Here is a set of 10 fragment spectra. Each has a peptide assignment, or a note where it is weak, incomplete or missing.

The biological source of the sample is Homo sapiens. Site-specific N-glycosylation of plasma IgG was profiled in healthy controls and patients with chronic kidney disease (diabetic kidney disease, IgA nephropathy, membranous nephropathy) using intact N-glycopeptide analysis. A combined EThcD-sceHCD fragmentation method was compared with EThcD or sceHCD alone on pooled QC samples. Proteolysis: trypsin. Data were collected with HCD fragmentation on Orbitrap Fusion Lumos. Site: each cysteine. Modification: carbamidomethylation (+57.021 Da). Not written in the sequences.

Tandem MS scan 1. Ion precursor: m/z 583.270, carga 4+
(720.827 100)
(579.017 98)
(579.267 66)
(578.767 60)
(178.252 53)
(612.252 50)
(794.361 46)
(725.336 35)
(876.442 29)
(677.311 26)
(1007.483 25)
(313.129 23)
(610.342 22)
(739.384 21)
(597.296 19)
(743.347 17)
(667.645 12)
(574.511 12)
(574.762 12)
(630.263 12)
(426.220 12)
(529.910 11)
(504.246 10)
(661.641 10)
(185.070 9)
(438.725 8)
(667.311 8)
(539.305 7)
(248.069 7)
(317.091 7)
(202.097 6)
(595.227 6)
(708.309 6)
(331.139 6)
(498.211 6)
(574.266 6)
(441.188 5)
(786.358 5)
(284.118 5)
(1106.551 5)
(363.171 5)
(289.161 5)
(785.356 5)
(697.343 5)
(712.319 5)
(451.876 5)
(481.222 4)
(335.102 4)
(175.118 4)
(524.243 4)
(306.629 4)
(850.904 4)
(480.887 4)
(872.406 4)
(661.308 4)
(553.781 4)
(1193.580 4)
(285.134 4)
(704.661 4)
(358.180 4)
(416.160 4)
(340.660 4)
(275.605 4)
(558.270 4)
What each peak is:
* 175.118 = y1 +R
* 289.161 = y2 +N
* 426.220 = y3 +H
* 539.305 = y4 +L
* 610.342 = y5 +A
* 739.384 = y6 +E
* 876.442 = y7 +H
* 438.725 = y7++
* 1007.483 = y8 +M
* 504.246 = y8++
* 1106.551 = y9 +V
* 553.781 = y9++
* 1193.580 = y10 +S
* 597.296 = y10++
* 677.311 = y11++ +C
* 451.876 = y11+++
* 720.827 = y12++ +S
* 480.887 = y12+++
* 794.361 = y13++ +F
* 529.910 = y13+++
* 850.904 = y14++ +I
* 667.311 = y17+++ +QGN
* 331.139 = b2 +W(+15.99)Q
* 630.263 = b5 +QGN
* 743.347 = b6 +I
* 712.319 = y12-NH3++
* 785.356 = y13-H2O++
* 313.129 = b2-H2O
* 441.188 = b3-H2O
* 498.211 = b4-H2O
* 612.252 = b5-H2O
* 725.336 = b6-H2O
* 872.406 = b7-H2O
* 578.767 = precursor-H2O++++
* 579.017 = precursor-NH3++++
* 248.069 = internal SC
* 317.091 = internal SCS-H2O
* 335.102 = internal SCS
* 481.222 = y12+++ iso1
* 579.267 = precursor-NH3++++ iso1
* 667.645 = y17+++ iso1
Likeliest peptide: W(+15.99)QQGNIFSCSVMHEALHNR, 0.50; QW(+15.99)QGNIFSCSVMHEALHNR, 0.25; something unlisted, 0.25

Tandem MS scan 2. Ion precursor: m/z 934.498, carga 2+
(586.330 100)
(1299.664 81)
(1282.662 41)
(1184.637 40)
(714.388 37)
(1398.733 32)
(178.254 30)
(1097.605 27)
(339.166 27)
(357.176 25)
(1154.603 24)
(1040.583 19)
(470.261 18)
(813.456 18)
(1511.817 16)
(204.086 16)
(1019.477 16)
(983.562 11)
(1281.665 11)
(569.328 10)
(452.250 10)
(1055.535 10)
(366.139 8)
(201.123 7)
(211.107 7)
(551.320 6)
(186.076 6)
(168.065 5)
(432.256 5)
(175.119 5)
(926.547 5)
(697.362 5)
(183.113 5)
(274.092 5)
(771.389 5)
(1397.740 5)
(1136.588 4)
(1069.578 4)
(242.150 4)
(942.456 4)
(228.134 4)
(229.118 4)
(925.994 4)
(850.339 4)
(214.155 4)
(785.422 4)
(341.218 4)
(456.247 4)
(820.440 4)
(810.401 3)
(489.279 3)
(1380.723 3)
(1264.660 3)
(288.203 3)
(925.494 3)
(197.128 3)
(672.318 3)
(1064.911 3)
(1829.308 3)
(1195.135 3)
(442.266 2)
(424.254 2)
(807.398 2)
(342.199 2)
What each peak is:
* 175.119 = y1 +R
* 357.176 = b4
* 810.401 = b9
* 1264.660 = b13
* 339.166 = b4-H2O
Likeliest peptide: GLEGPGGLEGRLQATGQAR isolated at M+1, 0.35; something unlisted, 0.65

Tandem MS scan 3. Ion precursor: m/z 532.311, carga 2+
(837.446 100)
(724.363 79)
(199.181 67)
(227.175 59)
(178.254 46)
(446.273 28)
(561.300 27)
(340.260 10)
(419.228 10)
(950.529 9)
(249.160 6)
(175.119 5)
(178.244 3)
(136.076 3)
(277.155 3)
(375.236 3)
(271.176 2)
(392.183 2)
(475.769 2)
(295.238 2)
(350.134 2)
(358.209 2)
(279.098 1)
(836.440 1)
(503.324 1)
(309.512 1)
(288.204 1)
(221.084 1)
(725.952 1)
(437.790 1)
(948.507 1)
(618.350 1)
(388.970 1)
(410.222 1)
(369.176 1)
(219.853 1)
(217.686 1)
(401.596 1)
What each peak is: -
Likeliest peptide: unidentified

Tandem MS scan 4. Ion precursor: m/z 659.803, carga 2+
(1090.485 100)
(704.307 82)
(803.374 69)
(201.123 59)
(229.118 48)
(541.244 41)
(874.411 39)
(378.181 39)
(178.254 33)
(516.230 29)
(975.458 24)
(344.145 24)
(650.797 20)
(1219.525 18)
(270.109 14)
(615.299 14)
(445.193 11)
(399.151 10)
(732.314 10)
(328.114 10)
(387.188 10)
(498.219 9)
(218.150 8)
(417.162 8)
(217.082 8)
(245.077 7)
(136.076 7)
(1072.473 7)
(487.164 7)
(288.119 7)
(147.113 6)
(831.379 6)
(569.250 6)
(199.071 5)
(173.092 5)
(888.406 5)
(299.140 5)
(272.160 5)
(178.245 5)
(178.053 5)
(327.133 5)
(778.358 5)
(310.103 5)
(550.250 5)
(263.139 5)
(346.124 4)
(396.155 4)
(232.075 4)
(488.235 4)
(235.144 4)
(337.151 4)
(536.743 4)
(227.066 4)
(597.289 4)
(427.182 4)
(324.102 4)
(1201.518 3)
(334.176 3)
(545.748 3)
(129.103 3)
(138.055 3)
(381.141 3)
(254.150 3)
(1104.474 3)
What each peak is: -
Likeliest peptide: no reliable match

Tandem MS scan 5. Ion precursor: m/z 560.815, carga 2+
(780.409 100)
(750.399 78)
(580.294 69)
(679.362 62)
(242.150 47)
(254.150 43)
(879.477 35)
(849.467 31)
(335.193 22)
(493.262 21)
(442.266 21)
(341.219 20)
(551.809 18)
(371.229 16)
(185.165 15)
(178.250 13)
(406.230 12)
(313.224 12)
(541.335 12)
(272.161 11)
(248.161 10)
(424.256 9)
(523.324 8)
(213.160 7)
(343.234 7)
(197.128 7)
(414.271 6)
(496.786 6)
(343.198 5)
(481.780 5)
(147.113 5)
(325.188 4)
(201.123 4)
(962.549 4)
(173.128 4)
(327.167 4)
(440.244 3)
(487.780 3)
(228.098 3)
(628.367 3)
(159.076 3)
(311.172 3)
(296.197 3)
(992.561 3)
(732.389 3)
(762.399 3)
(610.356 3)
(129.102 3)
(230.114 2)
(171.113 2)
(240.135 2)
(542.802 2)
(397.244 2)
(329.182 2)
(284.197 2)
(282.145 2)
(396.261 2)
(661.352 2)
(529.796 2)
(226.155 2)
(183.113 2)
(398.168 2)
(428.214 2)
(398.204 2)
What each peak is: -
Likeliest peptide: unknown

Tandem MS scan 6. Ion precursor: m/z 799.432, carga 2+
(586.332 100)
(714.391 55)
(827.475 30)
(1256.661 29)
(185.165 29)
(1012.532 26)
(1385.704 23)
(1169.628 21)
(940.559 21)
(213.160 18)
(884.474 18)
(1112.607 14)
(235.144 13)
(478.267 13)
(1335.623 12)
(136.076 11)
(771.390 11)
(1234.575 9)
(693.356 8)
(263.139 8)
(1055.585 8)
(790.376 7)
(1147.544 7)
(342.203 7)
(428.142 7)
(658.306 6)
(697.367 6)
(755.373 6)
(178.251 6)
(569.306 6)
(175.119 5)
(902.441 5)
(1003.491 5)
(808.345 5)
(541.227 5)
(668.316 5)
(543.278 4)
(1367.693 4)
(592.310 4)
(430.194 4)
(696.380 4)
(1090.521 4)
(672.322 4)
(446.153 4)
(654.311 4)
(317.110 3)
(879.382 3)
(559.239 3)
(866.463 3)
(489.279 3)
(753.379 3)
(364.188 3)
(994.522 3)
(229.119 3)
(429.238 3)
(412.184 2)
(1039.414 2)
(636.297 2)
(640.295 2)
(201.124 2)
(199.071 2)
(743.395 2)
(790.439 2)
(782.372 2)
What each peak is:
* 175.119 = y1 +R
* 489.279 = y5
* 586.332 = y6 +P
* 714.391 = y7 +Q
* 827.475 = y8 +L
* 1112.607 = y11 +EGV
* 1169.628 = y12 +G
* 1256.661 = y13 +S
* 1385.704 = y14 +E
* 693.356 = y14++
* 213.160 = b2 +LV
* 342.203 = b3 +E
* 429.238 = b4 +S
* 672.322 = b7 +GEG
* 771.390 = b8 +V
* 884.474 = b9 +L
* 1012.532 = b10 +Q
* 569.306 = y6-NH3
* 696.380 = y7-H2O
* 697.367 = y7-NH3
* 1367.693 = y14-H2O
* 654.311 = b7-H2O
* 753.379 = b8-H2O
* 866.463 = b9-H2O
* 994.522 = b10-H2O
* 185.165 = a2
* 743.395 = a8
* 201.124 = internal SL
* 229.119 = internal VE
Likeliest peptide: LVESGEGVLQPGGSLR, 0.50; LVESGEGLVQPGGSLR, 0.20; LVESGGELVQPGGSLR, 0.05; something unlisted, 0.25

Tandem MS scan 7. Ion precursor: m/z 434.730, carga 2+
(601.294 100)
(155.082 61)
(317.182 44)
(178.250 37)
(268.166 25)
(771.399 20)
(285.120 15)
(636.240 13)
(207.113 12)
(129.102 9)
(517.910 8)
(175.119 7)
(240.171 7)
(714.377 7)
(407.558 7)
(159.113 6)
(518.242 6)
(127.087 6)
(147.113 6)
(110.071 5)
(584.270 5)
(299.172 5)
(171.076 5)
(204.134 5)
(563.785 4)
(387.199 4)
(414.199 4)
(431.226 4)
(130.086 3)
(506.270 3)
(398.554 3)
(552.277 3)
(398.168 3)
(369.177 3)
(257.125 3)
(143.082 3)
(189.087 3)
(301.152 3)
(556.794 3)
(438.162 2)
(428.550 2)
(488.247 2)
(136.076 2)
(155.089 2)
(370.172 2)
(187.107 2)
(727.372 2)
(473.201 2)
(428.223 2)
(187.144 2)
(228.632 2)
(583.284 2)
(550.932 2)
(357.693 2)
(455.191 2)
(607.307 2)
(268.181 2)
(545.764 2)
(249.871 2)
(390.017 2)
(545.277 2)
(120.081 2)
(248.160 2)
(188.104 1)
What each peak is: -
Likeliest peptide: no confident match

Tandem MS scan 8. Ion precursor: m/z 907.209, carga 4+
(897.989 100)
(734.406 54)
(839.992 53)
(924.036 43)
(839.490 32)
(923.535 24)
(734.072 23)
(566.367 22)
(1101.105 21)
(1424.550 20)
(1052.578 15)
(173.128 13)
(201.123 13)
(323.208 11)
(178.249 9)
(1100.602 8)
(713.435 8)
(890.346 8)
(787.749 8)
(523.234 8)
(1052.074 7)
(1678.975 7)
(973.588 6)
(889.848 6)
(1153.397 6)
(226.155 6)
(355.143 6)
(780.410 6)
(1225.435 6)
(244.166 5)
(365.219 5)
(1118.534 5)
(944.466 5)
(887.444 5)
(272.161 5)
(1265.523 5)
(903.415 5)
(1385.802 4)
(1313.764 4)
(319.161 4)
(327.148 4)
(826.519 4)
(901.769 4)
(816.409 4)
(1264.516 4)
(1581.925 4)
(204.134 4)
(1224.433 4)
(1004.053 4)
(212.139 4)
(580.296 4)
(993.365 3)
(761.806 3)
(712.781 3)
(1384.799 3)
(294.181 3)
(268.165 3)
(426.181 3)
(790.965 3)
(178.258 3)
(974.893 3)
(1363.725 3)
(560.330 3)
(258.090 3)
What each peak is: -
Likeliest peptide: no peptide assigned

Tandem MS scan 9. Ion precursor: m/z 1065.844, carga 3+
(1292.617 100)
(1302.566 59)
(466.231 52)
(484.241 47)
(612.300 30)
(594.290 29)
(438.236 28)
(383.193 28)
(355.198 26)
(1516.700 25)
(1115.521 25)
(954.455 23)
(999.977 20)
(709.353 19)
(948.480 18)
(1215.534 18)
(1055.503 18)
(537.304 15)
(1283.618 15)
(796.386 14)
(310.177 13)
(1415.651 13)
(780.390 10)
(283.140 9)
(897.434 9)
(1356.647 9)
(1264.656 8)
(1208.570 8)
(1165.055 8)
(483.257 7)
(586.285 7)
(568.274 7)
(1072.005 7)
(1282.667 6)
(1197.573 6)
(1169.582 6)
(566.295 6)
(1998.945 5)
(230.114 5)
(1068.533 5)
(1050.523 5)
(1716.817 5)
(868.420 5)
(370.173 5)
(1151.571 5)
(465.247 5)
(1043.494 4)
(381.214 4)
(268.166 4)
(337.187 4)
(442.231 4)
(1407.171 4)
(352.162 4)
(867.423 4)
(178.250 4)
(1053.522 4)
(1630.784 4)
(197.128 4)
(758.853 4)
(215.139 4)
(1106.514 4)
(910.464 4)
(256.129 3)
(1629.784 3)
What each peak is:
* 1302.566 = y9
* 1415.651 = y10 +L
* 1998.945 = y16
* 999.977 = y16++
* 1055.503 = y17-H2O++
Likeliest peptide: TDPPIIEGNMEAARAVDLIPW(+15.99)M(+15.99)EYEFR, 0.25; TDPPIIEGNMEAARAVDLIP(+15.99)WM(+15.99)EYEFR, 0.10; something unlisted, 0.65

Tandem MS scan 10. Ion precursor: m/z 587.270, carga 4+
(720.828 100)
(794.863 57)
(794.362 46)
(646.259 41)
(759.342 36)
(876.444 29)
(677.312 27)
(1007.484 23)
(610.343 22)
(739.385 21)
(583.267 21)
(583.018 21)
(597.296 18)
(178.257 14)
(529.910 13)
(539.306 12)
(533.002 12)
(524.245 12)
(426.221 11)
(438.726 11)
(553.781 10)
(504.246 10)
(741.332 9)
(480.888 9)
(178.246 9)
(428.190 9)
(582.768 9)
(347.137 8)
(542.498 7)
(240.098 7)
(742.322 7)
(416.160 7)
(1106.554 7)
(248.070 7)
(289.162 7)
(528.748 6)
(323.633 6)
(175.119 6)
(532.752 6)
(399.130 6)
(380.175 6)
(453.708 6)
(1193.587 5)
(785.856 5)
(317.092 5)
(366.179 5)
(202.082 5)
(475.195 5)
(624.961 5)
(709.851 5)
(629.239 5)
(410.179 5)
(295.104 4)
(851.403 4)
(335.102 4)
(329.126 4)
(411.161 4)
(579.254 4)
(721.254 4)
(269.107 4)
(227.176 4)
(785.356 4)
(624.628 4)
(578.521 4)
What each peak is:
* 175.119 = y1 +R
* 289.162 = y2 +N
* 426.221 = y3 +H
* 539.306 = y4 +L
* 610.343 = y5 +A
* 739.385 = y6 +E
* 876.444 = y7 +H
* 438.726 = y7++
* 1007.484 = y8 +M
* 504.246 = y8++
* 1106.554 = y9 +V
* 553.781 = y9++
* 1193.587 = y10 +S
* 597.296 = y10++
* 677.312 = y11++ +C
* 720.828 = y12++ +S
* 480.888 = y12+++
* 794.362 = y13++ +F
* 529.910 = y13+++
* 624.628 = y16+++ +GNI
* 532.752 = y18++++ +QQ
* 347.137 = b2 +W(+31.99)Q
* 475.195 = b3 +Q
* 646.259 = b5 +GN
* 759.342 = b6 +I
* 785.356 = y13-H2O++
* 785.856 = y13-NH3++
* 329.126 = b2-H2O
* 741.332 = b6-H2O
* 742.322 = b6-NH3
* 582.768 = precursor-H2O++++
* 248.070 = internal SC
* 269.107 = internal MH
* 317.092 = internal SCS-H2O
* 335.102 = internal SCS
* 428.190 = internal QQGN
* 533.002 = y18++++ iso1
* 583.018 = precursor-H2O++++ iso1
* 583.267 = precursor-H2O++++ iso2
* 624.961 = y16+++ iso1
* 794.863 = y13++ iso1
Likeliest peptide: W(+31.99)QQGNIFSCSVMHEALHNR, 0.90